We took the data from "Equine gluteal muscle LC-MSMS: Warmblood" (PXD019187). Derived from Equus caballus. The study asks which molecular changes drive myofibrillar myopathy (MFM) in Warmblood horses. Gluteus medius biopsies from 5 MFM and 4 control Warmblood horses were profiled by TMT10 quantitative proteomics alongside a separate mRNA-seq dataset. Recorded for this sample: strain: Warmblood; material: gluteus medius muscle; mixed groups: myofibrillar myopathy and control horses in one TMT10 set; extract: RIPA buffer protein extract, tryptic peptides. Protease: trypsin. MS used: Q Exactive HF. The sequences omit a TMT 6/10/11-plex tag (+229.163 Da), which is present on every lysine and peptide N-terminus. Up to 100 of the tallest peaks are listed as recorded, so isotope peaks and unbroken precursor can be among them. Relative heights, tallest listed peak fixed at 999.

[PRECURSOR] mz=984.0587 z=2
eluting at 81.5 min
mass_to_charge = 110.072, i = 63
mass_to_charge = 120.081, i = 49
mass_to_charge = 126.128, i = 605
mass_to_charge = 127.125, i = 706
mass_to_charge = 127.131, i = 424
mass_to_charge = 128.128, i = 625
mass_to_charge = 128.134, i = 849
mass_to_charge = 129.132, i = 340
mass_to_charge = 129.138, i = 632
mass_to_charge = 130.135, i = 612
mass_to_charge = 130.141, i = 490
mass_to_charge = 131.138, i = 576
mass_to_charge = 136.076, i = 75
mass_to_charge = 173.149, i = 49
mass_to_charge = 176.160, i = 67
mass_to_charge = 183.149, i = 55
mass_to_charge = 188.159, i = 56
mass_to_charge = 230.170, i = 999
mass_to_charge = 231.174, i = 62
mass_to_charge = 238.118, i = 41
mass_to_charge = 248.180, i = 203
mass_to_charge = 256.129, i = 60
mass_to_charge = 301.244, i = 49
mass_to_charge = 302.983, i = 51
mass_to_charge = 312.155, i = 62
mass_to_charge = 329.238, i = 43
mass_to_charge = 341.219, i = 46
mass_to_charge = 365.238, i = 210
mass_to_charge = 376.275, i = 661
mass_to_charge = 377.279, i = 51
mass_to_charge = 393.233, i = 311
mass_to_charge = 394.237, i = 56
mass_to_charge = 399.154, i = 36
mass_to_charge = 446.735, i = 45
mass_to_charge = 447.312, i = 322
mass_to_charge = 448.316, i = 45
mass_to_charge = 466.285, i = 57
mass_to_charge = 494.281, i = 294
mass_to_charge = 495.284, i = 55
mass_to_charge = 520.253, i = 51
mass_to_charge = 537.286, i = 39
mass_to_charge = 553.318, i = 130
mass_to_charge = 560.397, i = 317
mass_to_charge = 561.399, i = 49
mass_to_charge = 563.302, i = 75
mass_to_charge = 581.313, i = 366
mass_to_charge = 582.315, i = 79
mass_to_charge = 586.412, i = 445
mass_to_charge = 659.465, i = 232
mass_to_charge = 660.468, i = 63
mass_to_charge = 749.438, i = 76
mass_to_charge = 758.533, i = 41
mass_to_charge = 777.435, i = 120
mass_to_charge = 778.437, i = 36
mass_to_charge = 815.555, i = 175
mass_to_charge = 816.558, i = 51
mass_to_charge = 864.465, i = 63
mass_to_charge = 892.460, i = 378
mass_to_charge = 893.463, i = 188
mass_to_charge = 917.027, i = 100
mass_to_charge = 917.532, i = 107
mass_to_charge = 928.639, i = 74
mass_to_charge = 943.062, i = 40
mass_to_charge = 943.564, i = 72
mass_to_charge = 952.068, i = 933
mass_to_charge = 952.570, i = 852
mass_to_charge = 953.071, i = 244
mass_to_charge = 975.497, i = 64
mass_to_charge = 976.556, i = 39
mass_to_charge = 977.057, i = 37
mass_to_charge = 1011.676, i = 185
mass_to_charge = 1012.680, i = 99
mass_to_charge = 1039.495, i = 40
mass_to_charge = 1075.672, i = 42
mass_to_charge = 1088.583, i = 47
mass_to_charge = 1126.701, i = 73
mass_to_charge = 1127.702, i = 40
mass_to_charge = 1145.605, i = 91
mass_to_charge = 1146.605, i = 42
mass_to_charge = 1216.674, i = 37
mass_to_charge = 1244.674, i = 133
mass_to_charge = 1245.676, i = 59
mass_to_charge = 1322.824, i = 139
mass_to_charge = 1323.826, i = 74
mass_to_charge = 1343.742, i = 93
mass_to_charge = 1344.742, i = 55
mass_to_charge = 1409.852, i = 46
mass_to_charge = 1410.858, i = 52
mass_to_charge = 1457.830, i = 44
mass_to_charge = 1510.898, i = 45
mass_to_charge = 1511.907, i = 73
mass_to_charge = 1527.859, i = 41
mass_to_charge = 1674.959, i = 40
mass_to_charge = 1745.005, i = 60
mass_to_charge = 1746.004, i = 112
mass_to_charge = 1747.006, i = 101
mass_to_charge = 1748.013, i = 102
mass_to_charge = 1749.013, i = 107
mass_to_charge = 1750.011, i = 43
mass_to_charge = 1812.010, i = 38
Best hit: YTSPVDM[Oxidation]LGVVLAK [99%]
Chemical formula: C84[13C]8H153N17[15N]2O25S; Error: -9.5 ppm; Share of listed intensity explained: 86%; Cleavages seen: 12 of 13; Protein's organism: Equus caballus; Observed mass: 1966.103 Da; Residues the ladder does not order: P4-V5
What each peak is: 376.275 y1+, 447.312 y2+, 560.397 y3+, 659.465 y4+, 758.533 y5+, 815.555 y6+, 928.639 y7+, 1075.672 y8+, 393.233 b1+, 494.281 b2+, 581.313 b3+, 777.435 b5+, 892.460 b6+, 1039.495 b7+, 1011.676 y8-CH4SO+, 1126.701 y9-CH4SO+, 1322.824 y11-CH4SO+, 1409.852 y12-CH4SO+, 1510.898 y13-CH4SO+, 563.302 b3-H2O+, 975.497 b7-CH4SO+, 1088.583 b8-CH4SO+, 1145.605 b9-CH4SO+, 1244.674 b10-CH4SO+, 1343.742 b11-CH4SO+, 1527.859 b13-CH4SO+, 365.238 a1+, 466.285 a2+, 553.318 a3+, 749.438 a5+, 864.465 a6+, 952.068 prec-CH4SO++, 312.155 internal-PVD, 136.076 imm. Y, 230.170 cleaved tag, 126.128 reporter, 127.125 reporter, 127.131 reporter, 128.128 reporter, 128.134 reporter, 129.132 reporter, 129.138 reporter, 130.135 reporter, 130.141 reporter, 131.138 reporter, 231.174 cleaved tag isotope, 377.279 y1+ isotope, 394.237 b1+ isotope, 448.316 y2+ isotope, 495.284 b2+ isotope, 561.399 y3+ isotope, 582.315 b3+ isotope, 660.468 y4+ isotope, 778.437 b5+ isotope, 816.558 y6+ isotope, 893.463 b6+ isotope, 952.570 prec-CH4SO++ isotope, 953.071 prec-CH4SO++ 2nd isotope, 1012.680 y8-CH4SO+ isotope, 1127.702 y9-CH4SO+ isotope, 1146.605 b9-CH4SO+ isotope, 1245.676 b10-CH4SO+ isotope, 1323.826 y11-CH4SO+ isotope, 1344.742 b11-CH4SO+ isotope, 1410.858 y12-CH4SO+ isotope, 1511.907 y13-CH4SO+ isotope